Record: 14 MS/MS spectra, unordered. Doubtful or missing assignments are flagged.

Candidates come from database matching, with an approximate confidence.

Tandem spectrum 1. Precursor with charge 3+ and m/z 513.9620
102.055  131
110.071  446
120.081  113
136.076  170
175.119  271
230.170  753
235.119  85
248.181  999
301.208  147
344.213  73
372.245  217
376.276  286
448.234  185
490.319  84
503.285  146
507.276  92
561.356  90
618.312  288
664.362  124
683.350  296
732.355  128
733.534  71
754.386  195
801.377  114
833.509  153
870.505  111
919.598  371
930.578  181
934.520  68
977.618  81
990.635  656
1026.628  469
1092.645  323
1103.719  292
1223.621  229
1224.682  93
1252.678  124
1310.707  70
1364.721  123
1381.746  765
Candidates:
  [+229.1629]-NYLK[+229.1629]DC[+57.0215]IR | strong, 85%
Explained intensity: 23% | Measured neutral mass: 1538.864 Da
Peak annotations:
ion	m/z
imm(Y)	136.076
y1	175.119
intact tag	230.170
b1	344.213
y3	448.234
b2	507.276
b4	977.618
b5	1092.645
a6	1224.682
b6	1252.678

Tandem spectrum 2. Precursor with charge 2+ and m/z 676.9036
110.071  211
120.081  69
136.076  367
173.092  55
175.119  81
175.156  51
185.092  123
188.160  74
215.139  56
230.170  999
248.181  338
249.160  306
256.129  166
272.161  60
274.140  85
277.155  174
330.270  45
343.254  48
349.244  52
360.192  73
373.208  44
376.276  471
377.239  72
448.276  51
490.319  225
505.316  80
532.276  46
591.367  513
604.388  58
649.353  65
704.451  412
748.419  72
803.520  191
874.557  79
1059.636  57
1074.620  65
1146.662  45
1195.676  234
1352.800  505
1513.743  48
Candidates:
  YLTTAVITNK[+229.1629] | very strong, 99%
Explained intensity: 72% | Measured neutral mass: 1351.793 Da
Peak annotations:
ion	m/z
imm(Y)	136.076
int(TA)	173.092
int(LT)	215.139
intact tag	230.170
a2	249.160
int(TTA-H2O)	256.129
int(TAV)	272.161
int(TTA)	274.140
b2	277.155
b3-H2O	360.192
int(TTAV)	373.208
y1	376.276
y2	490.319
b5-H2O	532.276
y3	591.367
b6	649.353
y4	704.451
y5	803.520
y6	874.557
p	1352.800

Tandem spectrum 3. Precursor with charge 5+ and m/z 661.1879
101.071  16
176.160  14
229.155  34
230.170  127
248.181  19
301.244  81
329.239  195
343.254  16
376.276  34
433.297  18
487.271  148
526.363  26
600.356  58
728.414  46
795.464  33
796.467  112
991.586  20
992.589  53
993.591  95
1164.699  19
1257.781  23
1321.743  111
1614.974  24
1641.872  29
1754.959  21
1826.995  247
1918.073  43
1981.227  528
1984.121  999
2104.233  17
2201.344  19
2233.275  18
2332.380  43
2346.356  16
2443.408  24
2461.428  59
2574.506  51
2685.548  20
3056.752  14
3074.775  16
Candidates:
  [+229.1629]-AADLQLEMTQK[+229.1629]PHK[+229.1629]K[+229.1629]PGPGEPL | strong, 90%
Explained intensity: 20% | Measured neutral mass: 3300.903 Da
Peak annotations:
ion	m/z
imm(Q)	101.071
y2	229.155
intact tag	230.170
b3	487.271
b4	600.356
b5	728.414
y11	1614.974
y14	2201.344
y15	2332.380
y16-H2O	2443.408
y16	2461.428
y17	2574.506
y18-NH3	2685.548
b20-NH3	3056.752

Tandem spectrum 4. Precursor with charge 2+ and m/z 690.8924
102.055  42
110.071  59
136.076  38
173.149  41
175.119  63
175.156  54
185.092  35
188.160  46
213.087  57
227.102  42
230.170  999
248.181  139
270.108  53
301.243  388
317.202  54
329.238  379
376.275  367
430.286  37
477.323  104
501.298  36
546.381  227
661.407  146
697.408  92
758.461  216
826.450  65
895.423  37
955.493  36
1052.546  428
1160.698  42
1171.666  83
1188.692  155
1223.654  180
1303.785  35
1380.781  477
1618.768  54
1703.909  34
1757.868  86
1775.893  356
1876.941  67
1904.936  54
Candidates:
  [+229.1629]-VPEQ[+0.9840]GYTK[+229.1629] | very strong, 99%
Explained intensity: 58% | Measured neutral mass: 1379.770 Da
Peak annotations:
ion	m/z
imm(E)	102.055
imm(Y)	136.076
intact tag	230.170
a1	301.243
b1	329.238
y1	376.275
y2	477.323
y4	697.408
y5	826.450
y6	955.493
y7	1052.546
p	1380.781

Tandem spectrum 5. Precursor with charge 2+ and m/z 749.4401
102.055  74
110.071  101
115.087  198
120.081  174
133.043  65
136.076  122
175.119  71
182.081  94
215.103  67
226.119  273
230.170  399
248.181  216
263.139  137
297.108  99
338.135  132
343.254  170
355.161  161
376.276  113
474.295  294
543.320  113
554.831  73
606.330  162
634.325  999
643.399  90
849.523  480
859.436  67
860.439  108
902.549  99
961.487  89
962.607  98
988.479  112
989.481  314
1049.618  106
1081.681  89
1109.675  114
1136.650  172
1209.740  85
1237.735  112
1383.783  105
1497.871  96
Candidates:
  [+229.1629]-FK[+229.1629]DIFQEI | weak, 55%
Measured neutral mass: 1496.866 Da
Peak annotations:
ion	m/z
imm(E)	102.055
imm(F)	120.081
intact tag	230.170
b3	849.523
b4	962.607
a5	1081.681
b5	1109.675
a6	1209.740
b6	1237.735
p	1497.871

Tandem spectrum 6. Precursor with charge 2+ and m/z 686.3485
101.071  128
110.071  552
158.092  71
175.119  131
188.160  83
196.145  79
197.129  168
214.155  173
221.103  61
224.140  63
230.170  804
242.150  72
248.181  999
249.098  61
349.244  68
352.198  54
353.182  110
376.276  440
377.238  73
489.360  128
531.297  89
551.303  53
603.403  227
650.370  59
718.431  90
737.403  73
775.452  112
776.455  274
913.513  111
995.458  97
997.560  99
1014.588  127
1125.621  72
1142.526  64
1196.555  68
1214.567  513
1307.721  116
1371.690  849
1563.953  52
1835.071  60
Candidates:
  [+229.1629]-FSSVSMSGGAGR | strong, 85%
Explained intensity: 30% | Measured neutral mass: 1370.682 Da
Peak annotations:
ion	m/z
y1-NH3	158.092
y1	175.119
intact tag	230.170
a1	349.244
b1	377.238
b3	551.303
b4	650.370
b5	737.403
y11	995.458
p	1371.690

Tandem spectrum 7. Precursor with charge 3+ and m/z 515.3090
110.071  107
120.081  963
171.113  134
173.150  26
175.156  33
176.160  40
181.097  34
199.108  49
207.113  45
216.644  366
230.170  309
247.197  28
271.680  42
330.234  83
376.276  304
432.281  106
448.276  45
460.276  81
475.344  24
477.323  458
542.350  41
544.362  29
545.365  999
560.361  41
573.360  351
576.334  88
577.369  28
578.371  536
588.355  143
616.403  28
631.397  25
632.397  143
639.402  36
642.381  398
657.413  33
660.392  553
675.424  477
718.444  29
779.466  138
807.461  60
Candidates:
  [+229.1629]-AFQHLGWVK[+229.1629] | very weak, 35%
Measured neutral mass: 1542.905 Da
Peak annotations:
ion	m/z
imm(H)	110.071
imm(F)	120.081
intact tag	230.170
y1	376.276
b2	448.276
y2	475.344
b3	576.334
y4	718.444

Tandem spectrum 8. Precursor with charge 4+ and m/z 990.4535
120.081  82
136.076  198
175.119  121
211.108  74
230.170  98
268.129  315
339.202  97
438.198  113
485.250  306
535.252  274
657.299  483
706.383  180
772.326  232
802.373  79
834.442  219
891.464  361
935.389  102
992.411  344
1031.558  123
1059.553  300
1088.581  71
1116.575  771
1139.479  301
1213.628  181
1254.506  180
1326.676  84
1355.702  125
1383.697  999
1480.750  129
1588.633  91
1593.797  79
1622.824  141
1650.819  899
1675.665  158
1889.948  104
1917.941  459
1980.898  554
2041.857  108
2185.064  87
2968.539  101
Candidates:
  [+229.1629]-GPQGHQGPAGPP[+15.9949]GPP[+15.9949]GPP[+15.9949]GPP[+15.9949]GVSGGGYDFGYDGDFYR | weak, 60%
Measured neutral mass: 3957.785 Da
Peak annotations:
ion	m/z
imm(F)	120.081
imm(Y)	136.076
y1	175.119
int(PP[+15.9949])	211.108
intact tag	230.170
int(GPP[+15.9949])	268.129
int(P[+15.9949]GPP[+15.9949]G)	438.198
y3	485.250
int(PP[+15.9949]GPP[+15.9949]G)	535.252
y5	657.299
b5	706.383
y6	772.326
b6	834.442
b7	891.464
y7	935.389
y8	992.411
a9	1031.558
b9	1059.553
a10	1088.581
b10	1116.575
y9	1139.479
b11	1213.628
y10	1254.506
b12	1326.676
a13	1355.702
b13	1383.697
b14	1480.750
y14	1588.633
b15	1593.797
a16	1622.824
b16	1650.819
y15	1675.665
a19	1889.948
b19	1917.941
y19	2041.857
b22	2185.064

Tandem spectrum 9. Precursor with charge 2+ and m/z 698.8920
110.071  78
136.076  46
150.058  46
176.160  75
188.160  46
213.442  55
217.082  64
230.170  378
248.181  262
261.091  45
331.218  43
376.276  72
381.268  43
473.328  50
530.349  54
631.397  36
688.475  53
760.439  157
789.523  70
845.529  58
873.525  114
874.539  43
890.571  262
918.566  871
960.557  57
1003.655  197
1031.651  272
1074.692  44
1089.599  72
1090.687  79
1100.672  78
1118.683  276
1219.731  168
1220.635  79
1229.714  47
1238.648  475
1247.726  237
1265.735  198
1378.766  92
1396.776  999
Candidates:
  [+229.1629]-TK[+229.1629]TEISEM | very strong, 99%
Explained intensity: 64% | Measured neutral mass: 1395.769 Da
Peak annotations:
ion	m/z
y1	150.058
intact tag	230.170
y2-H2O	261.091
b1	331.218
b2	688.475
b3	789.523
a4	890.571
b4	918.566
a5	1003.655
b5	1031.651
a6	1090.687
b6-H2O	1100.672
b6	1118.683
a7	1219.731
b7-H2O	1229.714
b7	1247.726
p	1396.776

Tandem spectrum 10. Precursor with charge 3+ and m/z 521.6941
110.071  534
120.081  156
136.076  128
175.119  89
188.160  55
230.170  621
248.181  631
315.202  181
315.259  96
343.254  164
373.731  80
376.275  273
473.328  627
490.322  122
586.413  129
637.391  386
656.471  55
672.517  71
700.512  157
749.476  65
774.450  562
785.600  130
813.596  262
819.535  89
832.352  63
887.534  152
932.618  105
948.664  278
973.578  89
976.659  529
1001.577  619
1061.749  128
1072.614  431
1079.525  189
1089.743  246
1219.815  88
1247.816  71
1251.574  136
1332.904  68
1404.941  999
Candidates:
  [+229.1629]-LK[+229.1629]LYLPK[+229.1629] at M+1 | very strong, 99%
Explained intensity: 41% | Measured neutral mass: 1562.060 Da (M+1 peak)
Peak annotations:
ion	m/z
imm(Y)	136.076
intact tag	230.170
a1	315.259
b1	343.254
y1	376.275
y2	473.328
y3	586.413
a2	672.517
b2	700.512
y4	749.476
a3	785.600
b3	813.596
a4	948.664
b4	976.659
a5	1061.749
b5	1089.743
y6	1219.815

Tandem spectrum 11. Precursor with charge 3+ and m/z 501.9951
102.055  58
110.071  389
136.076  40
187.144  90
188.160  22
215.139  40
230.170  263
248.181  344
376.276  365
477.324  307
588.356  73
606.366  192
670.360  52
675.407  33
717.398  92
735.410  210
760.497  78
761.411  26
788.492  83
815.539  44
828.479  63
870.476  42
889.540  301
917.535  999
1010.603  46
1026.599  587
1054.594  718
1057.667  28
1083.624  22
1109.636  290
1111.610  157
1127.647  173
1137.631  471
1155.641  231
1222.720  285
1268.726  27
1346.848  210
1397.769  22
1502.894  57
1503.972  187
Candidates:
  [+229.1629]-K[+229.1629]VELEAK[+229.1629] | weak, 55%
  [+229.1629]-IK[+229.1629]DELAK[+229.1629] | very weak, 30%
More than one sequence is compatible with the scan.
Measured neutral mass: 1502.963 Da
Peak annotations (best match):
ion	m/z
imm(E)	102.055
intact tag	230.170
y1	376.276
b3	815.539
y6	917.535
b5	1057.667
p	1503.972

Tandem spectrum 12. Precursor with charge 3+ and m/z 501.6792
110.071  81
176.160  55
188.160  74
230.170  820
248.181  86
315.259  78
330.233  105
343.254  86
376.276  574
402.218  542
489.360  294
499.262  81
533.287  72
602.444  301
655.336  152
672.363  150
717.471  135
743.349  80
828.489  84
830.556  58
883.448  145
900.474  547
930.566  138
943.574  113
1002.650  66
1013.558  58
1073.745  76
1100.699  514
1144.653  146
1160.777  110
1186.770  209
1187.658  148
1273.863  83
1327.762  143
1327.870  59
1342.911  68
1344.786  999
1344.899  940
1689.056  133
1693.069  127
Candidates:
  [+229.1629]-ISK[+229.1629]GGLIK[+229.1629] | strong, 90%
Explained intensity: 28% | Measured neutral mass: 1502.016 Da
Peak annotations:
ion	m/z
intact tag	230.170
a1	315.259
y4²⁺	330.233
b1	343.254
y1	376.276
y2	489.360
y3	602.444
y6	1073.745
y7	1160.777

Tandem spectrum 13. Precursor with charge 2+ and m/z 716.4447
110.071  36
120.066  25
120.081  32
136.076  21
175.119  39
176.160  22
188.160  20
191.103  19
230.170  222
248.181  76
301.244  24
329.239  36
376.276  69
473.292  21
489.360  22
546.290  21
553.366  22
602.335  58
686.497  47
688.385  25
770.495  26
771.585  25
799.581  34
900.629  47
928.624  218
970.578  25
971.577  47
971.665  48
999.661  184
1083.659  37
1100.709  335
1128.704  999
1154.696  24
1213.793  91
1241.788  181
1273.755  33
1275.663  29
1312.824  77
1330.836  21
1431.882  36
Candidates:
  [+229.1629]-VK[+229.1629]LEAEIAT | very strong, 99%
Explained intensity: 78% | Measured neutral mass: 1430.875 Da
Peak annotations:
ion	m/z
y1	120.066
y2	191.103
intact tag	230.170
a1	301.244
b1	329.239
b2	686.497
a3	771.585
b3	799.581
a4	900.629
b4	928.624
a5	971.665
b5	999.661
a6	1100.709
b6	1128.704
a7	1213.793
b7	1241.788
b8	1312.824
p	1431.882

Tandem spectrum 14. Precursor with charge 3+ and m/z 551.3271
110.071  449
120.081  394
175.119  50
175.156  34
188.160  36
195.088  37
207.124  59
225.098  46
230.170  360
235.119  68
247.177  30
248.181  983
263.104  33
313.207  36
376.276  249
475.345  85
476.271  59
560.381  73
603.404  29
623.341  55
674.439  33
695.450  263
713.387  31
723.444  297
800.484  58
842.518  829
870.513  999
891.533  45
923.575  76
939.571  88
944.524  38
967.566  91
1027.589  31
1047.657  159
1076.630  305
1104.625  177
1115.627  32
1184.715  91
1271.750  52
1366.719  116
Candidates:
  [+229.1629]-LEAYALGLDTK[+229.1629] | very weak, 30%
  [+229.1629]-PHRYRPGTVALR | very weak, 20%
More than one sequence is compatible with the scan.
Measured neutral mass: 1650.959 Da
Peak annotations (best match):
ion	m/z
intact tag	230.170
y1	376.276

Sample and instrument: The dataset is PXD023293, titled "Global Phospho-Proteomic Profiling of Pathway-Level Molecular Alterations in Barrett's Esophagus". The sample was sourced from Homo sapiens. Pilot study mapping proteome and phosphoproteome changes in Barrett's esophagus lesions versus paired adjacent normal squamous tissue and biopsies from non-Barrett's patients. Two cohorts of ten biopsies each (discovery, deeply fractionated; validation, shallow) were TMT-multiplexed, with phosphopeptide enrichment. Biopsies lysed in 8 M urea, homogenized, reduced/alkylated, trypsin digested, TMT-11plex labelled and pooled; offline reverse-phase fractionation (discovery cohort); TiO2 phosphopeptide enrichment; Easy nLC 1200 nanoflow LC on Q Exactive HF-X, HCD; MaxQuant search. Digestion was done with trypsin. Spectrometer: Q Exactive HF-X. Fragments with a clear isotope pattern were recalculated as singly charged ions.